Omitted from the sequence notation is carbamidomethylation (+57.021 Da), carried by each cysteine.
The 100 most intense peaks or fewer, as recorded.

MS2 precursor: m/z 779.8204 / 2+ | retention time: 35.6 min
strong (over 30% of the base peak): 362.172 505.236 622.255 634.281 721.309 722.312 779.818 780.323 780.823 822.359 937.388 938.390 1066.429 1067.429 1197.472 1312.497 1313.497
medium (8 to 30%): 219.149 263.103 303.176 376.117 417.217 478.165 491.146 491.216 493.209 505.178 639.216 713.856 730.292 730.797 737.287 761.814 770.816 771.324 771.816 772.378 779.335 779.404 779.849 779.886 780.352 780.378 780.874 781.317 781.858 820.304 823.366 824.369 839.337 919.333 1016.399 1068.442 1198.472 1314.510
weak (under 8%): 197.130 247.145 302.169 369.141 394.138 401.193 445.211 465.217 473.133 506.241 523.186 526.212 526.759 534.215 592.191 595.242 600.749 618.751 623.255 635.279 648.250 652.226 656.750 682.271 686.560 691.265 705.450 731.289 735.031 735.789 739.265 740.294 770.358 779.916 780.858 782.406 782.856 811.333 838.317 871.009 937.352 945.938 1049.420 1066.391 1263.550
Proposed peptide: VFDMEDTSESDQR
Chance of being right: 99%
Not ruled out: none in contention
Chemical formula: C62H95N17O28S
Calculated mass: 1557.6253 Da
Error: +0.6 ppm
Intensity explained: 67%
Backbone bonds with an ion: 10 of 12
Measured neutral mass: 1557.626 Da
Specificity: one end was not made by the enzyme
Order not shown by the fragments: S10-D11, Q12-R13
Fragment ions:
219.149 → a2
247.145 → b2
263.103 → int. FD
303.176 → y2
362.172 → b3
376.117 → int. DME
465.217 → a4
491.146 → int. DMED
493.209 → b4
505.236 → y4
506.241 → y4 M+1
523.186 → int. FDME
622.255 → b5
623.255 → b5 M+1
634.281 → y5
635.279 → y5 M+1
656.750 → y11++
721.309 → y6
722.312 → y6 M+1
730.292 → y12++
730.797 → y12++ M+1
737.287 → b6
770.816 → prec-H2O++
771.324 → prec-H2O++ M+1
779.818 → prec++
822.359 → y7
823.366 → y7 M+1
824.369 → y7 M+2
937.388 → y8
938.390 → y8 M+1
1066.429 → y9
1067.429 → y9 M+1
1197.472 → y10
1198.472 → y10 M+1
1312.497 → y11
1313.497 → y11 M+1
1314.510 → y11 M+2

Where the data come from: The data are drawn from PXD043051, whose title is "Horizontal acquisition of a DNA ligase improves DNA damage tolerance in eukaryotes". The biological source of the sample is Adineta vaga. Peptides were generated by digestion with trypsin. The measurements were made on timsTOF Pro.